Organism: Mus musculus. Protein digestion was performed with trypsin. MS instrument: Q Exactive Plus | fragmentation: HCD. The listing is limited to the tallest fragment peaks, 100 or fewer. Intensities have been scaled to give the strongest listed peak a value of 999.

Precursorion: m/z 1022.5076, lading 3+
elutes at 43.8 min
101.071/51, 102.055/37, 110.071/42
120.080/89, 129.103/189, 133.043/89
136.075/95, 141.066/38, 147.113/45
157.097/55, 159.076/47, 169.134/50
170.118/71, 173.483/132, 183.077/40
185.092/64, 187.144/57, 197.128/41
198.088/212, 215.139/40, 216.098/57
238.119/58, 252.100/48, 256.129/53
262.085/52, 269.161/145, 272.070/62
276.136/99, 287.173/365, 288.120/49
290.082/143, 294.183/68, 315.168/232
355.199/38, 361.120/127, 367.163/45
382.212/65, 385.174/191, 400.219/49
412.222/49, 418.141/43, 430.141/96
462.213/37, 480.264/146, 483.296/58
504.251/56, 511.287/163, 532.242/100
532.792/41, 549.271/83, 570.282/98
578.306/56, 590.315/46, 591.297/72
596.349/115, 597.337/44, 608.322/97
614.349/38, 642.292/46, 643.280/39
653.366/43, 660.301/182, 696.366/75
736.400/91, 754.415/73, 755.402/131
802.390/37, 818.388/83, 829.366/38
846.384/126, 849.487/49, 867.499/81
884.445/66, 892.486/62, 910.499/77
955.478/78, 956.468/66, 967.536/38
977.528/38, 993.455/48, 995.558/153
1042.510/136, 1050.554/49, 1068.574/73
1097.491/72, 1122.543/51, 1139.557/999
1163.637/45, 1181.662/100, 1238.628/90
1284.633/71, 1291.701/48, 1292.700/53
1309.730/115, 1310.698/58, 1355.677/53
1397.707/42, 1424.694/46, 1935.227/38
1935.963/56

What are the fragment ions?
147.113 y1 +K, 294.183 y2 +F, 480.264 y3 +W, 608.322 y4 +Q, 755.402 y5 +F, 884.445 y6 +E, 955.478 y7 +A, 1042.510 y8 +S, 1139.557 y9 +P, 570.282 y9^2, 1238.628 y10 +V, 159.076 b2 +GT, 216.098 b3 +G, 315.168 b4 +V, 412.222 b5 +P, 511.287 b6 +V, 696.366 b8 +GQ, 910.499 b9 +K[+86.0368], 967.536 b10 +G, 1068.574 b11 +T, 1181.662 b12 +L, 1309.730 b13 +Q, 129.103 y1-H2O, 590.315 y4-H2O, 591.297 y4-NH3, 1122.543 y9-NH3, 141.066 b2-H2O, 198.088 b3-H2O, 892.486 b9-H2O, 1050.554 b11-H2O, 1163.637 b12-H2O, 1291.701 b13-H2O, 1292.700 b13-NH3, 1284.633 b25-H2O^2, 287.173 a4, 483.296 a6, 157.097 internal-GV, 169.134 internal-VP-CO, 185.092 internal-PS, 187.144 internal-TL-CO, 197.128 internal-VP, 215.139 internal-TL, 238.119 internal-PSA-H2O, 256.129 internal-PSA, 262.085 internal-C[+57.0215]E-CO, 272.070 internal-C[+57.0215]E-H2O, 276.136 internal-FQ, 288.120 internal-EAS, 290.082 internal-C[+57.0215]E, 355.199 internal-TGVP, 361.120 internal-C[+57.0215]EA, 382.212 internal-PVGQ, 385.174 internal-PSAE, 400.219 internal-GQK[+86.0368], 418.141 internal-QC[+57.0215]E, 462.213 internal-FQW, 532.242 internal-PSAEF, 653.366 internal-PVGQK[+86.0368]G, 660.301 internal-PSAEFQ, 101.071 immonium Q, 102.055 immonium E, 120.080 immonium F, 133.043 immonium C(cam)

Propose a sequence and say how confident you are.
GTGVPVGQK[+86.0368]GTLQC[+57.0215]EASAVPSAEFQWFK
Est. probability: 0.90

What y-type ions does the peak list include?
y1, y2, y3, y4, y5, y6, y7, y8, y9 and y10.

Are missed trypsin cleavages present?
None were missed.

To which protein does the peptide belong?
Neurotrimin (Ntm, Q99PJ0), residues 230 to 257.

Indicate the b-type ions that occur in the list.
b2, b3, b4, b5, b6, b8, b9, b10, b11, b12 and b13.